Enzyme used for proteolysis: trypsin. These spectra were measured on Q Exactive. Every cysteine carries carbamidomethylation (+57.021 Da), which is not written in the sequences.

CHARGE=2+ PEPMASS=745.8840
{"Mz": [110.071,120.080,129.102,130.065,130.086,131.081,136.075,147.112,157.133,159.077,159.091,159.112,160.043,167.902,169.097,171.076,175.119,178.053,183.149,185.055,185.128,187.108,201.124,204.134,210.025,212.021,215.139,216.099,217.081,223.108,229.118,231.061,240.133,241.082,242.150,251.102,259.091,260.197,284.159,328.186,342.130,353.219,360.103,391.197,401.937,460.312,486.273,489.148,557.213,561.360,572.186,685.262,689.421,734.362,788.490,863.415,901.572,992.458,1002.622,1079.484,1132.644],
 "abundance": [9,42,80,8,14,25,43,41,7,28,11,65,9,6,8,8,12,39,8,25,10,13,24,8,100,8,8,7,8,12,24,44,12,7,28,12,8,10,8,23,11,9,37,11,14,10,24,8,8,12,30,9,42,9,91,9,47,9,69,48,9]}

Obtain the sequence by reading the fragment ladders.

The precursor ion at m/z 745.8840 carries charge 2+, so its neutral mass is 1489.753 Da.

y series read C-terminus first; origin at water plus a proton (19.018):
y1 147.112: +128.094 = K
y2 260.197: +113.085 = L/I
y4 460.312: +200.115 = a mass that would fit L/I + S, or T + V
y5 561.360: +101.048 = T
y6 689.421: +128.061 = Q
y7 788.490: +99.069 = V
y8 901.572: +113.082 = L/I
y9 1002.622: +101.050 = T
How far from the last y ion to MH+? 488.14 = an unassigned stretch

b ions, from the N-terminus, starting at a proton (1.007):
b2 231.061: +230.054 = tentatively D + D
b3 360.103: +129.042 = E
b4 489.148: +129.045 = E

Together the steps give <230.054>EETLVQT<200.115>LK, with each open stretch written as its mass. Leu and Ile weigh the same, so both are written L.

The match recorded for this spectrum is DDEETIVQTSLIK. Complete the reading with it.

DD weighs 230.054, for the gap of 230.054.
SL weighs 200.116, for the gap of 200.115.
Peptide mass: 1489.751 Da (calculated).

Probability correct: 0.99
Fragment ions: 147.112 y1; 260.197 y2; 460.312 y4; 561.360 y5; 689.421 y6; 788.490 y7; 901.572 y8; 1002.622 y9; 231.061 b2; 360.103 b3; 489.148 b4; 129.102 y1-H2O; 130.086 y1-NH3; 572.186 b5-H2O; 685.262 b6-H2O